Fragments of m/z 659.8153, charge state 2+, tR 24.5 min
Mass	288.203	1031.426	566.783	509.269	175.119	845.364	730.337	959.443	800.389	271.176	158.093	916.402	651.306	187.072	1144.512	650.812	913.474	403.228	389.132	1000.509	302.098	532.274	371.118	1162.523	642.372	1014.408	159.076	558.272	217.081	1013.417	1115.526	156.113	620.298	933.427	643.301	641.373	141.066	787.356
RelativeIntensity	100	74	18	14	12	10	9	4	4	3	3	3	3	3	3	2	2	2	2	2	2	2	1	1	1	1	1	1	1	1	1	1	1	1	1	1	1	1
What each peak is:
mz,ion
158.09,y1-NH3
159.08,a2
175.12,y1
187.07,b2
271.18,y2-NH3
288.20,y2
302.10,b3
371.12,b4-H2O
389.13,b4
403.23,y3
509.27,y8²⁺
532.27,y4
558.27,y9-NH3²⁺
566.78,y9²⁺
643.30,y5-H2O
650.81,precursor-H2O²⁺
651.31,precursor-NH3²⁺
787.36,b7
800.39,y6-NH3
913.47,y7-NH3
916.40,b8
1000.51,y8-NH3
1013.42,b9-H2O
1014.41,b9-NH3
1031.43,b9
1115.53,y9-NH3
1144.51,b10
Peptide candidates:
* ADDSLREEDLR, probability 0.99
Modified residues: none
Chemical formula: C52H87N17O23
Theoretical neutral mass: 1317.6161 Da
Cleavages seen: 7 of 10
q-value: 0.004
Order not fixed by the main ion series: A1-D2, L5-E7

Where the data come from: Experimental condition: organism: Metallosphaera javensis and Candidatus Micrarchaeota ARM-1; material: whole cells; treatment: co-culture with symbiont ARM-1. Protein digestion was performed with trypsin. MS2 spectra: HCD, acquired on Orbitrap Exploris 480.